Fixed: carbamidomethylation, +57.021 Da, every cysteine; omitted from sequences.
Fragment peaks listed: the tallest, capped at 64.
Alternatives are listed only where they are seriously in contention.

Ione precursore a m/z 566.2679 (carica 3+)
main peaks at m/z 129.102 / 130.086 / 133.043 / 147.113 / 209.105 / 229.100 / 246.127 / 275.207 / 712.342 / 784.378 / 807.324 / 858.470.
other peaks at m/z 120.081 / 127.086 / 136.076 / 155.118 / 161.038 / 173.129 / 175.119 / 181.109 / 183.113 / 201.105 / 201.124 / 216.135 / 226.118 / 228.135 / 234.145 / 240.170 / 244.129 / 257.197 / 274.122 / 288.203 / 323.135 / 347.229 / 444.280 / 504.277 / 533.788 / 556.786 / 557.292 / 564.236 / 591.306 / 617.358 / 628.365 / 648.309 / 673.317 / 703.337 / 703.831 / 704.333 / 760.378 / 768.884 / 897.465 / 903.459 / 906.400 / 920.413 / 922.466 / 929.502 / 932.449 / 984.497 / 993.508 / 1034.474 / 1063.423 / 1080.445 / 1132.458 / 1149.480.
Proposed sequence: CLQDRYEDINDKK, 0.99
Calculated mass: 1695.7886 Da
Explained intensity: 48%
Cleavages seen: 7 of 12
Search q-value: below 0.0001
Identified fragments: 129.102 [y1-H2O] | 130.086 [y1-NH3] | 133.043 [a1] | 136.076 [imm(Y)] | 147.113 [y1] | 244.129 [y4-NH3 2+] | 246.127 [a2] | 257.197 [y2-H2O] | 274.122 [b2] | 275.207 [y2] | 504.277 [y4] | 564.236 [internal DRYE] | 617.358 [y5] | 648.309 [y10 2+] | 703.337 [y11-H2O 2+] | 703.831 [y11-NH3 2+] | 704.333 [y11-NH3 2+ M+1] | 712.342 [y11 2+] | 760.378 [y12-NH3 2+] | 768.884 [y12 2+] | 1063.423 [b8-NH3] | 1080.445 [b8]

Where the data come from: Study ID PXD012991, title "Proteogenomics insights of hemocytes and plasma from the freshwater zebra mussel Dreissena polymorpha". Organism of origin: Dreissena polymorpha. Enzyme: trypsin. For these measurements the instrument was Q Exactive.